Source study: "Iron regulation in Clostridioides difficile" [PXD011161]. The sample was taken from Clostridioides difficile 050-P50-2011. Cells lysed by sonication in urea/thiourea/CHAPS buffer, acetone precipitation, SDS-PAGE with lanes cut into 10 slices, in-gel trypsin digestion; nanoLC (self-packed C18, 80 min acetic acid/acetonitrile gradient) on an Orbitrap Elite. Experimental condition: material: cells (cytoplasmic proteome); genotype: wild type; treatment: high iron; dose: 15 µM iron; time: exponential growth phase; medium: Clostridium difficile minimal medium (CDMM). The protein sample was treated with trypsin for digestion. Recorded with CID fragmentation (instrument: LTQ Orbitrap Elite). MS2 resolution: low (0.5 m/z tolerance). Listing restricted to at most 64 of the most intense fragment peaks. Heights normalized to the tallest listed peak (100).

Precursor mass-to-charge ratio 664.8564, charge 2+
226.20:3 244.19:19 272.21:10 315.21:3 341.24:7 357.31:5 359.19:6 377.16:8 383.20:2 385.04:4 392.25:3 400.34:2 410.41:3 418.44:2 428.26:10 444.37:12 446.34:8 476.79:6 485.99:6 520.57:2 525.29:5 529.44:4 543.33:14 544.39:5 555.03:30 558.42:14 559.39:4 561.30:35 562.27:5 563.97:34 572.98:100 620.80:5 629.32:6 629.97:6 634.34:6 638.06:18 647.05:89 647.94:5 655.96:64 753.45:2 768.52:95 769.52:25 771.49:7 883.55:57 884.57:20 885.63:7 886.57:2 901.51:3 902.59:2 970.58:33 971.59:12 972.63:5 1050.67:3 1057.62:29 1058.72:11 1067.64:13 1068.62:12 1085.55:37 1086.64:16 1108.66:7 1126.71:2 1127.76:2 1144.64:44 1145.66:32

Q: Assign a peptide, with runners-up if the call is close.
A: ALSSSDPINSLPK
How sure: 0.99

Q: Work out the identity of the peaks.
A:
mz,ion
357.31,y(3)
444.37,y(4)
558.42,y(5)
768.52,y(7)
883.55,y(8)
970.58,y(9)
485.99,y(9)++
1057.62,y(10)
529.44,y(10)++
1144.64,y(11)
572.98,y(11)++
272.21,b(3)
359.19,b(4)
446.34,b(5)
561.30,b(6)
771.49,b(8)
1085.55,b(11)
226.20,y(2)-H2O
1126.71,y(11)-H2O
341.24,b(4)-H2O
428.26,b(5)-H2O
543.33,b(6)-H2O
753.45,b(8)-H2O
1067.64,b(11)-H2O
244.19,y(2) or a(3)
655.96,parent-H2O++
544.39,b(6)-H2O isotope
559.39,y(5) isotope
562.27,b(6) isotope
769.52,y(7) isotope
884.57,y(8) isotope
971.59,y(9) isotope
1058.72,y(10) isotope
1086.64,b(11) isotope
1145.66,y(11) isotope

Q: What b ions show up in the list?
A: b3, b4, b5, b6, b8 and b11.

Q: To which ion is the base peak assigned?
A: m/z 572.98 = y(11)++; the last 11 residues (SSSDPINSLPK), charge 2+.

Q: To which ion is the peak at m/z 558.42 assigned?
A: mz=558.42; ion=y(5); description=the last 5 residues (NSLPK), charge 1+

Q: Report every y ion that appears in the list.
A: y3, y4, y5, y7, y8, y9, y10 and y11.